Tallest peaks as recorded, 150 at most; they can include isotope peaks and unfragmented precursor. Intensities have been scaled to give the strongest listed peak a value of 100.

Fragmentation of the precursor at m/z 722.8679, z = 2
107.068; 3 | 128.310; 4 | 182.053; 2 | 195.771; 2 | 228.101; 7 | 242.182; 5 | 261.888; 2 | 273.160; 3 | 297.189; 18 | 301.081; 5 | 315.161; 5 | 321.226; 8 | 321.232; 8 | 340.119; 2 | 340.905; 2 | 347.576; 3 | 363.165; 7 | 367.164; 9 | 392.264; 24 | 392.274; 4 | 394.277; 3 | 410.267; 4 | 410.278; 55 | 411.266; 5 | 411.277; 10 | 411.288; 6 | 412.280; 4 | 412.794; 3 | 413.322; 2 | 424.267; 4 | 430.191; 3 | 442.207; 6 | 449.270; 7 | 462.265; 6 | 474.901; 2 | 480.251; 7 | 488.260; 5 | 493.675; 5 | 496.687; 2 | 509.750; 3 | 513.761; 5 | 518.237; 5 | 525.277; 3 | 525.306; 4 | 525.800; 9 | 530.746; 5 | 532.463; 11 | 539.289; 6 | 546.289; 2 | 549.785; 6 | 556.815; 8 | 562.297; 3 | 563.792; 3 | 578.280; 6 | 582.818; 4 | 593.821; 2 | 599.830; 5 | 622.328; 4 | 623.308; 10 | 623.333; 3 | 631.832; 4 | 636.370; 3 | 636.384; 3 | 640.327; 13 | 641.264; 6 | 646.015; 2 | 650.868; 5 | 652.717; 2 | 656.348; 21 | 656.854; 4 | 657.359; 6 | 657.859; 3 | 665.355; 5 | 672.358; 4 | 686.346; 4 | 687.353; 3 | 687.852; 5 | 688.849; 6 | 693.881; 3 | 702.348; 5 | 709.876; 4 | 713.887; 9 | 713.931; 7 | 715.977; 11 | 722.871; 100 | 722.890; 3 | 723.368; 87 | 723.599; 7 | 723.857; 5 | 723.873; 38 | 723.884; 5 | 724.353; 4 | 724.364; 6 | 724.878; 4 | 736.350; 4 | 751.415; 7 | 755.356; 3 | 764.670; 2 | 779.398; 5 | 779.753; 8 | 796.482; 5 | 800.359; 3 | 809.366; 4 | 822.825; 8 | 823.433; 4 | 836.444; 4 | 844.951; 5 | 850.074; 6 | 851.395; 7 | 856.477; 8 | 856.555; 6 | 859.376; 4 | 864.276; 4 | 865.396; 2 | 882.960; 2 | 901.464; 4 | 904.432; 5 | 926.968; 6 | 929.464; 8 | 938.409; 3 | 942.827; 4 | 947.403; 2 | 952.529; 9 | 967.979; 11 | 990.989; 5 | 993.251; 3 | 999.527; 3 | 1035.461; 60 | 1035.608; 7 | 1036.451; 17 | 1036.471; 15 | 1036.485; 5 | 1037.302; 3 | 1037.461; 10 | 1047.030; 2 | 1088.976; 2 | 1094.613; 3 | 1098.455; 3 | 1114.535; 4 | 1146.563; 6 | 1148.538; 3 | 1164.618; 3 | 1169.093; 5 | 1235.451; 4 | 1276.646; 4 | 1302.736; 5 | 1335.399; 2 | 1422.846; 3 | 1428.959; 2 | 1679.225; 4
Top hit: APKIPEGEKVDFD
Probability: 0.99
Precursor error: -2.3 ppm; Organism: Mus musculus; Order taken from the database: A1-P2, G7-E8, K9-V10
Peak annotations: b3 297.189, b4-H2O 392.264, b4 410.278, y9++ 518.237, b10++ 525.306, b11++ 582.818, y5 623.308, b6 636.370, int(PEGEKV) 640.327, b12++ 656.348, b12++ iso1 656.854, b12++ iso2 657.359, b12++ iso3 657.859, p++ 722.871, p++ iso1 723.368, p++ iso2 723.873, y7 809.366, y8 938.409, y9 1035.461, y9 iso1 1036.471, y10 1148.538, b11 1164.618, y11 1276.646

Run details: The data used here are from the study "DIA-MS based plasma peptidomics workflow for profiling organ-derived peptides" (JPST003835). The origin of the sample is Mus musculus. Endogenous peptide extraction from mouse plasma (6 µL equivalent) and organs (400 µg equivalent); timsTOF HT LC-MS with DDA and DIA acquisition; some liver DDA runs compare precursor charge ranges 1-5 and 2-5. Sample conditions: material: muscle; extract: endogenous peptide extract. Undigested sample; no protease applied. MS instrument: timsTOF HT.